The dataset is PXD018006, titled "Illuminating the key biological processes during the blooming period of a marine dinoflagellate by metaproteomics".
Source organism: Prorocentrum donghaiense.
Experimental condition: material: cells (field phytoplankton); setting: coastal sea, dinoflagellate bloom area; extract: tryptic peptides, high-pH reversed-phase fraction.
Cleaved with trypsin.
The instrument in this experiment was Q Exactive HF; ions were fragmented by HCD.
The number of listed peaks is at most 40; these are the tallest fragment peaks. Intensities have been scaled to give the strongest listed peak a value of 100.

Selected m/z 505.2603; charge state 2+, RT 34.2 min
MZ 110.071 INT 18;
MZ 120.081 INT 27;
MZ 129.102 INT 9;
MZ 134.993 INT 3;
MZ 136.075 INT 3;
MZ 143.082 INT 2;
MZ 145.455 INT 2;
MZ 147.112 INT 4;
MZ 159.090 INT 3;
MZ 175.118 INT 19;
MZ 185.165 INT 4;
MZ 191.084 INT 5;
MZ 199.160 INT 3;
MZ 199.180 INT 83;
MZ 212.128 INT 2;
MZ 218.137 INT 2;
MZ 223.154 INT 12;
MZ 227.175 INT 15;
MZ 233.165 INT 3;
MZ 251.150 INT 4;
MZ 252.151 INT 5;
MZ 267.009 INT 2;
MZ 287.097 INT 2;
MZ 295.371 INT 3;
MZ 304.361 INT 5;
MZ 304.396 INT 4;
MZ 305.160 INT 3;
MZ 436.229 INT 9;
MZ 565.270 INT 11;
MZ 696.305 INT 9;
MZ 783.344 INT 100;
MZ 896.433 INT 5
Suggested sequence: LISMENFR
Conf.: almost certain, 99%
Modifications: none | Formula: C44H72N12O13S | Error: -0.2 ppm | Share of listed intensity explained: 74% | Bond coverage: 6 of 7 | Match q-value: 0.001 | Measured neutral mass: 1008.506 Da | Order not shown by the fragments: N6-F7
Ion assignments: {"120.081": "imm F", "175.118": "y1", "199.180": "a2", "227.175": "b2", "305.160": "y2-NH3", "436.229": "y3", "565.270": "y4", "696.305": "y5", "783.344": "y6", "896.433": "y7"}